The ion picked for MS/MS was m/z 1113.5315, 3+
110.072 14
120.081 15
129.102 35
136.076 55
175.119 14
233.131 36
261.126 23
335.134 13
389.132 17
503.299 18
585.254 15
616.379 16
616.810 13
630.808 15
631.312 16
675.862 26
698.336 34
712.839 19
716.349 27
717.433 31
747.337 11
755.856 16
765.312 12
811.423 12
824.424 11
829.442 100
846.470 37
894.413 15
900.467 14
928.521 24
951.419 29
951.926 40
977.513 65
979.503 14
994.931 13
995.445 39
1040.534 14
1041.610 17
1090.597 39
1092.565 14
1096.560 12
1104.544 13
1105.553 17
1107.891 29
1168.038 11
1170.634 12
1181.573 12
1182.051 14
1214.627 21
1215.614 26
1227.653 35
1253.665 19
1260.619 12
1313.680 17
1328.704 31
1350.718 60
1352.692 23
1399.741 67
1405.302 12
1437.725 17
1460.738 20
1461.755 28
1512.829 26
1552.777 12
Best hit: M(ox)IKDERWEGVYSFEDSPYLMETLTNLR
Confidence: very high
PTMs: oxidation on M1
Monoisotopic mass: 3337.5635 Da
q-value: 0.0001
Protein match: Uracil phosphoribosyltransferase (upp, Q6LZE9)
Protein's organism: Methanococcus maripaludis
Neutral mass: 3337.573 Da
Residues whose order the peaks leave open: M1-I2, K3-V10, Y11-S12, F13-E14, T24-L26
Interpreted peaks: 829.442 is y(7)-17 | 977.513 is y(8) | 1350.718 is y(11) | 136.076 is Imm-Y | 951.926 is b(15)^2+ iso1 | 1090.597 is y(9) | 846.470 is y(7) | 233.131 is a(2) | 717.433 is y(6) | 951.419 is b(15)^2+ | 675.862 is y(11)^2+ | 261.126 is b(2) | 1253.665 is y(10) | 503.299 is y(4) | 1437.725 is y(12) | 631.312 is b(10)^2+ iso1 | 616.379 is y(5) | 755.856 is b(12)^2+ | 120.081 is Imm-F | 630.808 is b(10)^2+ | 175.119 is y(1) | 994.931 is b(16)^2+ | 1552.777 is y(13) | 1260.619 is b(10) | 747.337 is b(12)-17^2+

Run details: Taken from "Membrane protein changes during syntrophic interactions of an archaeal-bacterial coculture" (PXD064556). Species in the dataset: Nitratidesulfovibrio vulgaris str. Hildenborough and Methanococcus maripaludis S2. The protease here was trypsin. The measurements used Orbitrap Exploris 480 as the mass spectrometer and HCD for fragmentation.